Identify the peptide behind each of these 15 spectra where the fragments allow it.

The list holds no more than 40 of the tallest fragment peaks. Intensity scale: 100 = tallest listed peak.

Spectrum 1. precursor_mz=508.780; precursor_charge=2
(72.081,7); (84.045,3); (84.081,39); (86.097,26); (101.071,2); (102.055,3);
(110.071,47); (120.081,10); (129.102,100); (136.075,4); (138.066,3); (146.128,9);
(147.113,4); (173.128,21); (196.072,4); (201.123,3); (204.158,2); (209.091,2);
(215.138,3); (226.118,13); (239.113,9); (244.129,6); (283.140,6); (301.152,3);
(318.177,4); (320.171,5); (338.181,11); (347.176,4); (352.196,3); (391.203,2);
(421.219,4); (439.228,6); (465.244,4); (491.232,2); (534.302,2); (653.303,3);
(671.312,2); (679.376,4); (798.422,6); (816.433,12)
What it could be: none found

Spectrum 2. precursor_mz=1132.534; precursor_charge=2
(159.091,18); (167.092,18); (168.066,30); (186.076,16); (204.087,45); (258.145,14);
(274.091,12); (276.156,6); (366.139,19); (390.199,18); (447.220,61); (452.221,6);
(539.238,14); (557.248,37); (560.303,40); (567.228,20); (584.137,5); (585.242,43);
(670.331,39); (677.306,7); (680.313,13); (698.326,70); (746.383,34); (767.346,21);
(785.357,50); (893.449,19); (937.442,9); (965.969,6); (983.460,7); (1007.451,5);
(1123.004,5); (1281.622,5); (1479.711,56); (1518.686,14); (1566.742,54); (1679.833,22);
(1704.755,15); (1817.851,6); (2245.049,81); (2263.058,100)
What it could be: no reliable match

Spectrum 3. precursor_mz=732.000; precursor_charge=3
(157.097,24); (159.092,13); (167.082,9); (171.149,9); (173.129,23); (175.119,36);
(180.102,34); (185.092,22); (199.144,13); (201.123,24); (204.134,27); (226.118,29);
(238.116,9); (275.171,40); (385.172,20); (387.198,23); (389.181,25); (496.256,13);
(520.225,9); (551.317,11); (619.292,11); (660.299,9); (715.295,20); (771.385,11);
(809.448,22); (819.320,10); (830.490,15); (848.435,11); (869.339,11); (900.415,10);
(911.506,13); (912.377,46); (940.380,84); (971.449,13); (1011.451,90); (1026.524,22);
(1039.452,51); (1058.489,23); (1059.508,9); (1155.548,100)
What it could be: {"GTLQC[Carbamidomethyl]EASAVPSAEFQWYK and a sodium ion in place of a proton (+21.982 Da), position not fixed by the fragments": 0.40, "other": 0.60}
Matched peaks: 159.092: imm. W, 385.172: internal-PSAE, 496.256: y3, 619.292: y10-NH3++, 660.299: internal-PSAEFQ, 771.385: y5, 869.339: b8, 900.415: y6, 940.380: b9, 971.449: y7, 1011.451: a10, 1039.452: b10, 1058.489: y8, 1155.548: y9

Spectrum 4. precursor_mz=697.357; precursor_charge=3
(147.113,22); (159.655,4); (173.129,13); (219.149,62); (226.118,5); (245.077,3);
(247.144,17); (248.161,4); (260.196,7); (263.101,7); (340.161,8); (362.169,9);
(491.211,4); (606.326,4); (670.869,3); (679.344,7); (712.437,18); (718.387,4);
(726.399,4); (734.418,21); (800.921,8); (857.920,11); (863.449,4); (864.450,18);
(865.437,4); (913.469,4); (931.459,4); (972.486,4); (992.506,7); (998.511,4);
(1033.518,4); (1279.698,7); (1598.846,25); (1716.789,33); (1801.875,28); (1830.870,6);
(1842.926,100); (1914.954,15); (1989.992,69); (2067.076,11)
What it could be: {"YTIMVDKYIPNISMC[Carbamidomethyl]LK as its M+1 isotope": 0.35, "other": 0.65}
Matched peaks: 147.113: y1, 260.196: y2, 865.437: y7

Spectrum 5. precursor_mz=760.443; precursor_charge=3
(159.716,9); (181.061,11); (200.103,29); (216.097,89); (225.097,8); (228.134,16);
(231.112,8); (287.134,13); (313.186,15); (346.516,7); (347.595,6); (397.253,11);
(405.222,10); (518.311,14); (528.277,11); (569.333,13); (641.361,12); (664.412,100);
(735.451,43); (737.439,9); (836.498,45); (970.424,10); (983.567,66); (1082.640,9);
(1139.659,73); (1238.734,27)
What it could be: {"SQAQLLLSTVVGVFTAPGLHLK": 0.99}
Monoisotopic mass: 2278.3049 Da
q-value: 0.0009
Matched peaks: 200.103: internal-QA, 216.097: b2, 287.134: b3, 313.186: internal-AQL, 397.253: y3, 405.222: internal-PGLH, 518.311: internal-PGLHL, 528.277: b5, 641.361: b6, 664.412: y6, 735.451: y7, 836.498: y8, 983.567: y9, 1082.640: y10, 1139.659: y11, 1238.734: y12

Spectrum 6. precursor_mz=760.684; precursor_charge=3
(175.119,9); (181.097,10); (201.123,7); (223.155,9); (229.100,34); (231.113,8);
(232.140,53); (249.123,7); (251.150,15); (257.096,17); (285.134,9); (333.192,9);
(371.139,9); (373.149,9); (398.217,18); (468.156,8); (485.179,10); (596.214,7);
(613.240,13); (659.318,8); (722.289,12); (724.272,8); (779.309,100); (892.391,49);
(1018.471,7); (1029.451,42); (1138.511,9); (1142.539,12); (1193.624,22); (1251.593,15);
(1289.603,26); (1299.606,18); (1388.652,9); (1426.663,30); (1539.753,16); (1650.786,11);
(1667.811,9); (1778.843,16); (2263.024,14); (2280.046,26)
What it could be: {"C[Carbamidomethyl]LN[Ammonia-loss]NQQLHFLHIGSC[Carbamidomethyl]QDGR": 0.45, "C[Carbamidomethyl]LNN[Ammonia-loss]QQLHFLHIGSC[Carbamidomethyl]QDGR": 0.15, "other": 0.40}
Matched peaks under the best match: 175.119: y1, 223.155: internal-LH-CO, 232.140: y2, 251.150: internal-LH, 285.134: internal-HF, 371.139: b3, 398.217: internal-LHF, 468.156: b4-NH3, 485.179: b4, 596.214: b5-NH3, 613.240: b5, 722.289: y6, 724.272: b6-NH3, 779.309: y7, 892.391: y8, 1029.451: y9, 1138.511: b9, 1142.539: y10, 1251.593: b10, 1289.603: y11, 1388.652: b11, 1426.663: y12, 1539.753: y13, 1650.786: y14-NH3, 1667.811: y14, 1778.843: y15-NH3, 2280.046: precursor

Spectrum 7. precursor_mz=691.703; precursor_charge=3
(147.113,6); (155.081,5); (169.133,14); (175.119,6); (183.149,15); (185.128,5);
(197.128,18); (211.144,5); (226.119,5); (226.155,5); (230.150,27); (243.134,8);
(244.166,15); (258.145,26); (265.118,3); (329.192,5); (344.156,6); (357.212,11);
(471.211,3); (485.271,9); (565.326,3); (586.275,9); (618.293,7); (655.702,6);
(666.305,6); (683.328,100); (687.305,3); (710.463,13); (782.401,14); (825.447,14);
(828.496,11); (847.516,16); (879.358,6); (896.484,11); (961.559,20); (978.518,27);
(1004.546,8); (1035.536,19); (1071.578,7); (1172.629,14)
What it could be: {"[Carbamidomethyl]-TVVQPSVGAAAGPVVPPC[Carbamidomethyl]PGR": 0.70, "other": 0.30}
Matched peaks: 155.081: internal-GP, 169.133: internal-PV-CO, 175.119: y1, 197.128: internal-PV, 226.119: internal-QP, 230.150: a2, 258.145: b2, 329.192: y3, 357.212: b3, 471.211: y4-H2O, 485.271: b4, 586.275: y5, 666.305: y6-NH3, 683.328: y6, 782.401: y7, 825.447: b8, 896.484: b9, 978.518: y9, 1035.536: y10

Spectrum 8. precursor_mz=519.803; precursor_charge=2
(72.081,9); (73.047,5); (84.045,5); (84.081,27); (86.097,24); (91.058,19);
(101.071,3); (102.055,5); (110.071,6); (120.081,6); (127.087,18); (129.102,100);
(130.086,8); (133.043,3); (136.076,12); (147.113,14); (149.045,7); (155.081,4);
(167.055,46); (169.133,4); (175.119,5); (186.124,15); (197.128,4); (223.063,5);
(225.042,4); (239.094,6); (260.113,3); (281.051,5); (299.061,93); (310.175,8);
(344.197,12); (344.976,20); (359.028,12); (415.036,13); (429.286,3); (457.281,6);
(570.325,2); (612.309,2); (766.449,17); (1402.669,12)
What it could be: {"SGKPVFIYK": 0.85, "other": 0.15}
Monoisotopic mass: 1037.5910 Da
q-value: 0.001
Matched peaks: 72.081: imm. V, 84.081: imm. K-NH3, 86.097: imm. L/I, 120.081: imm. F, 129.102: y1-H2O, 130.086: y1-NH3, 136.076: imm. Y, 147.113: y1, 310.175: y2, 570.325: y4, 766.449: y6

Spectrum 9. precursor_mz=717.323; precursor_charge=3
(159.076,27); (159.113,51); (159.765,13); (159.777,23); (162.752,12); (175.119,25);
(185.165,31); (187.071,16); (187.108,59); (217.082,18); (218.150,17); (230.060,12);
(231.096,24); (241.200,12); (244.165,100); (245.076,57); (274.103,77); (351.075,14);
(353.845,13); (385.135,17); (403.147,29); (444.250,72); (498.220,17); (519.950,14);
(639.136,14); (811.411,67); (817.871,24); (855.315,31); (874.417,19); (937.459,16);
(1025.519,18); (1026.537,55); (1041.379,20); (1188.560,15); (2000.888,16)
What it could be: {"TGDEITYQC[Carbamidomethyl]RN[Deamidated]GFYPATR": 0.80, "other": 0.20}
Matched peaks: 159.076: b2, 175.119: y1, 274.103: b3, 385.135: b4-H2O, 403.147: b4, 444.250: y4, 498.220: b5-H2O, 811.411: y7, 817.871: y13++, 874.417: y14++

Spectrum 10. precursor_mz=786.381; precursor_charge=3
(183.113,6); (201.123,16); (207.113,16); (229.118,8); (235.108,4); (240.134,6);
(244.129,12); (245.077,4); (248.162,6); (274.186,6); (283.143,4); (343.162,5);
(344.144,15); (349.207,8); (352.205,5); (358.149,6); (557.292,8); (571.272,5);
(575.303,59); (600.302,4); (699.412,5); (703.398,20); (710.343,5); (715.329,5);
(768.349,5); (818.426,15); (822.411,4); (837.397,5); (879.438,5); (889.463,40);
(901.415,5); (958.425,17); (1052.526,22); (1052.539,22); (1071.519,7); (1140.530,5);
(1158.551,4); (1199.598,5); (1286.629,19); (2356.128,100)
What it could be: {"LDDEKNWGLSFYADKPETTK": 0.99}
Monoisotopic mass: 2356.1223 Da
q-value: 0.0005
Matched peaks: 201.123: a2, 207.113: internal-SF-CO, 229.118: b2, 235.108: internal-SF, 244.129: internal-DK, 245.077: internal-DE, 248.162: y2, 344.144: b3, 349.207: y3, 352.205: y6++, 358.149: internal-NWG, 557.292: y5-H2O, 571.272: b10-NH3++, 575.303: y5, 600.302: y10++, 703.398: y6, 710.343: y18+++, 715.329: b6, 818.426: y7, 889.463: y8, 901.415: b7, 958.425: b8, 1052.526: y9, 1071.519: b9, 1140.530: b10-H2O, 1158.551: b10, 1199.598: y10, 1286.629: y11

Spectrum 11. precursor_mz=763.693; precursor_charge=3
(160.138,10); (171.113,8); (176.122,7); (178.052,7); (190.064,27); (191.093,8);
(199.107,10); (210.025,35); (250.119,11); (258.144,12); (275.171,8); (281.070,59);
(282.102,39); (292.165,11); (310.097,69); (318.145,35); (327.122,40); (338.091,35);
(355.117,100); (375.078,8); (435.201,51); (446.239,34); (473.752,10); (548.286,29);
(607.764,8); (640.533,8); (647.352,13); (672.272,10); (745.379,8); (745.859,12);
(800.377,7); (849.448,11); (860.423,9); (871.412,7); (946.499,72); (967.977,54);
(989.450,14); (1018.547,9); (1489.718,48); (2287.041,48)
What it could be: {"C[Carbamidomethyl]H[Carbamidomethyl]PGYKPTTDEPTTVIC[Carbamidomethyl]QK": 0.45, "[Carbamidomethyl]-C[Carbamidomethyl]HPGYKPTTDEPTTVIC[Carbamidomethyl]QK": 0.30, "other": 0.25}
Matched peaks under the best match: 171.113: internal-PT-CO, 199.107: internal-PT, 258.144: y2-NH3, 275.171: y2, 292.165: internal-YK, 318.145: internal-PGY, 327.122: a2, 355.117: b2, 435.201: y3, 446.239: internal-PGYK, 473.752: y8++, 548.286: y4, 607.764: b10++, 647.352: y5, 849.448: y7, 946.499: y8, 967.977: y17++, 1489.718: y13

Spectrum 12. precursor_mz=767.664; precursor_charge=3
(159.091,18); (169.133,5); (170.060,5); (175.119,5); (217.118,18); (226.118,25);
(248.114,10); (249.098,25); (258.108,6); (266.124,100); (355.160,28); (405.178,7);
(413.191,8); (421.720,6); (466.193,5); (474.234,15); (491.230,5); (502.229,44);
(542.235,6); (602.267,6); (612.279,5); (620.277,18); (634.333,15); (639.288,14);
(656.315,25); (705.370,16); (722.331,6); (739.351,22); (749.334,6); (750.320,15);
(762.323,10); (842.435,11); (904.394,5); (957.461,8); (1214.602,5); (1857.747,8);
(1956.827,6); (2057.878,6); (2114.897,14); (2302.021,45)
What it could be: {"WGTVC[Carbamidomethyl]DDNFNIDHASVIC[Carbamidomethyl]R and a sodium ion in place of a proton (+21.982 Da), position not fixed by the fragments": 0.90}
Matched peaks: 159.091: imm. W, 175.119: y1, 421.720: y7++, 634.333: y5, 705.370: y6, 842.435: y7, 957.461: y8, 1857.747: y15, 1956.827: y16, 2057.878: y17, 2114.897: y18

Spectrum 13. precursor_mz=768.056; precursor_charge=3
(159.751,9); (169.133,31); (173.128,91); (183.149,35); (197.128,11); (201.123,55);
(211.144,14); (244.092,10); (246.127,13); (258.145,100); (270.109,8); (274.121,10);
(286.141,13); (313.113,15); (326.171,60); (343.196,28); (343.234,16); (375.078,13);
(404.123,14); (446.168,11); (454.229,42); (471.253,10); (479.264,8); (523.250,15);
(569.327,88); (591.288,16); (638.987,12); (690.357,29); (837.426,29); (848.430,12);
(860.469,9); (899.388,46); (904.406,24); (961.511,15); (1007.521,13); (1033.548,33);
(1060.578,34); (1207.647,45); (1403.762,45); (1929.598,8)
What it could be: {"SLGLPENHIVFPVPIDQC[Carbamidomethyl]ID[Dehydrated]G": 0.35, "other": 0.65}
Matched peaks: 169.133: internal-PV-CO, 173.128: a2, 183.149: internal-LP-CO, 197.128: internal-PV, 201.123: b2, 211.144: internal-LP, 244.092: internal-EN, 246.127: internal-C[Carbamidomethyl]I-CO, 258.145: b3, 274.121: internal-C[Carbamidomethyl]I, 286.141: y3, 326.171: internal-PID, 404.123: internal-DQC[Carbamidomethyl], 446.168: y4, 454.229: internal-LPEN, 591.288: internal-PENHI, 690.357: internal-PENHIV, 848.430: b8, 899.388: y8, 961.511: b9, 1060.578: b10, 1207.647: b11, 1403.762: b13

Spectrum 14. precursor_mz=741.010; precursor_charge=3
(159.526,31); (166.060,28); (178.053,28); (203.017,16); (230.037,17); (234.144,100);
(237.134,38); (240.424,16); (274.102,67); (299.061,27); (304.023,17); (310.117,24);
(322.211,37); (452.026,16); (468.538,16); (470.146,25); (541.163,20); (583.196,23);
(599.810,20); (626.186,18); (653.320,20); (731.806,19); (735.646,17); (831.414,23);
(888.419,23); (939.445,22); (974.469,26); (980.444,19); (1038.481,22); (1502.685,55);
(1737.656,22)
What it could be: {"SGEATDGARPQALPEPMQESK + a sodium ion in place of a proton (+21.982 Da) (site open)": 0.40, "other": 0.60}
Matched peaks: 234.144: y2, 274.102: b3, 583.196: b6, 888.419: y16++, 974.469: y18++, 1502.685: b15

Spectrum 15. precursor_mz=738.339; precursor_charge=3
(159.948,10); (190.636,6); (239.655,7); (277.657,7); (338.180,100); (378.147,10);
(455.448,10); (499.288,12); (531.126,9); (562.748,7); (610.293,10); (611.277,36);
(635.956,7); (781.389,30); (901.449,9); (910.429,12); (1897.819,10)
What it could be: {"DKLAAC[Carbamidomethyl]LEGNC[Carbamidomethyl]AEGLGTN[Deamidated]YR": 0.90}
Monoisotopic mass: 2211.9889 Da
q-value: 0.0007
Matched peaks: 338.180: y2, 499.288: b5, 562.748: y10-NH3++, 611.277: y5, 781.389: y7, 901.449: b8, 910.429: y8

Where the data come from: Origin (species): Homo sapiens. Digestion protease: trypsin. What were the spectra measured on? Q Exactive. Charge deconvolution was applied to those fragments whose charge was readable.